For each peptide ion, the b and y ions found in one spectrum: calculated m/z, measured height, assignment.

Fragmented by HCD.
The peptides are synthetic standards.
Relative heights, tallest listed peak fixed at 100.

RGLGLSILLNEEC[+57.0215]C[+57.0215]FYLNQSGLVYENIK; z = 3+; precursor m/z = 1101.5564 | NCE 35
147.113 = 32 (y1)
249.163 = 16 (b5^2)
260.197 = 22 (y2)
327.214 = 7 (b3)
374.240 = 42 (y3)
384.235 = 8 (b4)
405.763 = 10 (b8^2)
497.319 = 21 (b5)
503.282 = 38 (y4)
583.848 = 20 (b11^2)
584.352 = 43 (b6)
666.346 = 90 (y5)
697.436 = 78 (b7)
765.414 = 44 (y6)
810.520 = 100 (b8)
878.498 = 6 (y7)
923.604 = 92 (b9)
935.520 = 35 (y8)
1022.552 = 39 (y9)
1037.647 = 43 (b10)
1150.610 = 19 (y10)
1166.689 = 30 (b11)
1264.653 = 31 (y11)
1295.732 = 47 (b12)
1377.737 = 11 (y12)
1455.762 = 12 (b13)

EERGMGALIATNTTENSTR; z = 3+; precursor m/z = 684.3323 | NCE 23
175.119 = 5 (y1)
276.167 = 8 (y2)
363.199 = 8 (y3)
404.693 = 2 (y7^2)
422.703 = 33 (b8^2)
461.715 = 8 (y8^2)
477.242 = 20 (y4)
479.245 = 65 (b9^2)
512.239 = 25 (y9^2)
514.763 = 62 (b10^2)
547.757 = 17 (y10^2)
565.287 = 32 (b11^2)
604.299 = 13 (y11^2)
606.284 = 30 (y5)
622.309 = 14 (b12^2)
672.832 = 37 (b13^2)
707.332 = 78 (y6)
731.314 = 18 (b7)
787.878 = 3 (b15^2)
808.380 = 58 (y7)
844.398 = 100 (b8)
844.899 = 3 (b16^2)
888.415 = 4 (b17^2)
922.422 = 54 (y8)
957.482 = 54 (b9)
1023.470 = 57 (y9)
1028.519 = 36 (b10)
1094.507 = 43 (y10)
1129.567 = 9 (b11)
1207.591 = 4 (y11)

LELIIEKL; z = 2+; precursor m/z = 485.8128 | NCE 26
132.102 = 18 (y1)
243.134 = 100 (b2)
260.197 = 17 (y2)
356.218 = 30 (b3)
364.749 = 6 (y6^2)
389.239 = 17 (y3)
429.271 = 7 (y7^2)
469.302 = 17 (b4)
502.324 = 42 (y4)
582.386 = 4 (b5)
615.408 = 38 (y5)
711.429 = 2 (b6)
728.492 = 95 (y6)
839.524 = 9 (b7)
857.534 = 27 (y7)

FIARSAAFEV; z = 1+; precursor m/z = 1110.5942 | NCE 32
261.160 = 69 (b2)
332.197 = 22 (b3)
394.197 = 9 (y3)
488.298 = 94 (b4)
575.330 = 27 (b5)
646.367 = 18 (b6)
717.404 = 38 (b7)
779.405 = 21 (y7)
850.442 = 19 (y8)
864.473 = 26 (b8)
993.515 = 100 (b9)

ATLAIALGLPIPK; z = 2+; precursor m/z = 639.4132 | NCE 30
147.113 = 11 (y1)
173.092 = 11 (b2)
244.166 = 90 (y2)
286.176 = 38 (b3)
357.213 = 75 (b4)
357.250 = 6 (y3)
369.250 = 7 (y7^2)
454.302 = 50 (y4)
470.297 = 19 (b5)
541.334 = 22 (b6)
567.386 = 20 (y5)
624.408 = 84 (y6)
654.419 = 11 (b7)
711.440 = 10 (b8)
737.492 = 50 (y7)
808.529 = 100 (y8)
921.613 = 51 (y9)
992.650 = 37 (y10)
1105.734 = 6 (y11)

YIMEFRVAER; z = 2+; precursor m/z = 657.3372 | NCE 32
175.119 = 100 (y1)
277.155 = 55 (b2)
304.162 = 2 (y2)
375.199 = 9 (y3)
389.222 = 72 (y6^2)
408.195 = 3 (b3)
453.743 = 3 (y7^2)
474.267 = 18 (y4)
519.263 = 21 (y8^2)
537.238 = 3 (b4)
575.805 = 12 (y9^2)
777.437 = 3 (y6)
840.407 = 11 (b6)
939.476 = 3 (b7)
1010.513 = 9 (b8)
1037.520 = 13 (y8)
1139.555 = 64 (b9)

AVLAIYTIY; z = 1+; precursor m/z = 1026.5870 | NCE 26
171.113 = 2 (b2)
284.197 = 21 (b3)
295.165 = 10 (y2)
355.234 = 100 (b4)
396.213 = 3 (y3)
468.318 = 88 (b5)
559.276 = 12 (y4)
631.381 = 43 (b6)
672.360 = 4 (y5)
732.429 = 55 (b7)
743.397 = 1 (y6)
845.513 = 10 (b8)
856.482 = 1 (y7)

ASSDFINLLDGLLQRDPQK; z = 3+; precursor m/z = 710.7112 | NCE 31
147.113 = 8 (y1)
159.076 = 44 (b2)
244.129 = 2 (y4^2)
246.108 = 1 (b3)
275.171 = 4 (y2)
322.180 = 1 (y5^2)
361.135 = 15 (b4)
372.224 = 100 (y3)
386.209 = 1 (y6^2)
442.751 = 2 (y7^2)
487.251 = 4 (y4)
499.293 = 1 (y8^2)
508.204 = 9 (b5)
527.804 = 18 (y9^2)
585.317 = 10 (y10^2)
621.288 = 2 (b6)
641.859 = 23 (y11^2)
643.352 = 8 (y5)
698.401 = 17 (y12^2)
735.331 = 1 (b7)
755.423 = 62 (y13^2)
771.411 = 9 (y6)
811.965 = 45 (y14^2)
848.415 = 1 (b8)
884.495 = 10 (y7)
885.499 = 26 (y15^2)
943.013 = 14 (y16^2)
986.529 = 23 (y17^2)
992.510 = 1 (b18^2)
997.579 = 2 (y8)
1030.045 = 5 (y18^2)
1054.600 = 17 (y9)
1169.627 = 12 (y10)
1282.711 = 7 (y11)
1395.795 = 2 (y12)
1509.838 = 3 (y13)

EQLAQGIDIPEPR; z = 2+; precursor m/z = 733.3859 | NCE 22
175.119 = 16 (y1)
258.108 = 22 (b2)
272.172 = 50 (y2)
371.193 = 29 (b3)
442.230 = 20 (b4)
498.267 = 100 (y4)
512.775 = 12 (y9^2)
570.288 = 23 (b5)
611.351 = 26 (y5)
726.378 = 48 (y6)
740.394 = 15 (b7)
839.462 = 18 (y7)
896.484 = 72 (y8)
968.505 = 28 (b9)
1024.542 = 39 (y9)
1095.579 = 29 (y10)
1208.663 = 25 (y11)

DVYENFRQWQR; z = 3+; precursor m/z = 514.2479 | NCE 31
175.119 = 2 (y1)
215.103 = 4 (b2)
303.178 = 1 (y2)
387.212 = 1 (y5^2)
460.746 = 1 (y6^2)
489.257 = 1 (y3)
517.768 = 10 (y7^2)
582.289 = 17 (y8^2)
617.315 = 1 (y4)
663.821 = 100 (y9^2)
713.355 = 1 (y10^2)

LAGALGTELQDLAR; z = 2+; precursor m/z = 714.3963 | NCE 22
175.119 = 17 (y1)
185.128 = 21 (b2)
242.150 = 27 (b3)
246.156 = 13 (y2)
313.187 = 53 (b4)
359.240 = 9 (y3)
426.271 = 54 (b5)
474.267 = 14 (y4)
483.293 = 11 (b6)
593.825 = 9 (y11^2)
602.326 = 20 (y5)
622.336 = 52 (y12^2)
657.854 = 26 (y13^2)
713.383 = 13 (b8)
826.467 = 14 (b9)
844.452 = 23 (y7)
945.500 = 32 (y8)
1002.521 = 100 (y9)
1115.605 = 32 (y10)
1243.664 = 10 (y12)

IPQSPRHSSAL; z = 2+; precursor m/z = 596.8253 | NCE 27
211.144 = 5 (b2)
339.203 = 2 (b3)
426.235 = 3 (b4)
452.243 = 2 (b8^2)
491.757 = 7 (y9^2)
495.759 = 6 (b9^2)
531.278 = 11 (b10^2)
540.283 = 100 (y10^2)
767.416 = 7 (y7)
854.448 = 13 (y8)
982.506 = 13 (y9)
1079.559 = 6 (y10)

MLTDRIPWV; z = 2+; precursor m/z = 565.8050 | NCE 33
118.086 = 19 (y1)
245.132 = 20 (b2)
401.218 = 26 (y3)
617.308 = 25 (b5)
730.392 = 16 (b6)
785.430 = 17 (y6)
886.478 = 100 (y7)
999.562 = 25 (y8)

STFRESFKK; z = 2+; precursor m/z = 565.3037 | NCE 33
147.113 = 50 (y1)
189.087 = 7 (b2)
275.208 = 17 (y2)
422.276 = 2 (y3)
471.264 = 2 (y7^2)
492.251 = 10 (b8^2)
492.257 = 10 (b4)
509.308 = 4 (y4)
521.788 = 3 (y8^2)
621.299 = 8 (b5)
638.351 = 4 (y5)
708.331 = 22 (b6)
794.452 = 2 (y6)
855.400 = 60 (b7)
941.520 = 6 (y7)
983.495 = 100 (b8)